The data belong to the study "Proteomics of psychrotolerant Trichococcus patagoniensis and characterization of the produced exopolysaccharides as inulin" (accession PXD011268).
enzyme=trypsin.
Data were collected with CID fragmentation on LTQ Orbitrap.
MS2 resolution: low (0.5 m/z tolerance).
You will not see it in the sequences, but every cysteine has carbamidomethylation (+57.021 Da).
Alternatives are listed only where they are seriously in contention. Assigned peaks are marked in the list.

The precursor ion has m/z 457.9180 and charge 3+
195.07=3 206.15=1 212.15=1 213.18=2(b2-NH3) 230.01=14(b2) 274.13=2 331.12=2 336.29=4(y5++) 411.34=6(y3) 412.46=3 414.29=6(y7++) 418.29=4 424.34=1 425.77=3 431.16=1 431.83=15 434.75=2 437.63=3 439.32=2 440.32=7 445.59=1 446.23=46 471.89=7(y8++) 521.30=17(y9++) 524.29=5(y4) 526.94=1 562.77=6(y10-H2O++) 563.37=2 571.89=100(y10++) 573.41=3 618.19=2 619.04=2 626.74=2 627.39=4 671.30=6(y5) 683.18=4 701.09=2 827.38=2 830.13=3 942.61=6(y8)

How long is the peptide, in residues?
The peptide is 12 residues long.

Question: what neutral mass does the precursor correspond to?
1370.732 Da, where the mass equals 3 times (m/z − 1.00728).

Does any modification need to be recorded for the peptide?
No, none to report.

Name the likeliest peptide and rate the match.
TQTVDGVFIHVR (confidence 0.99)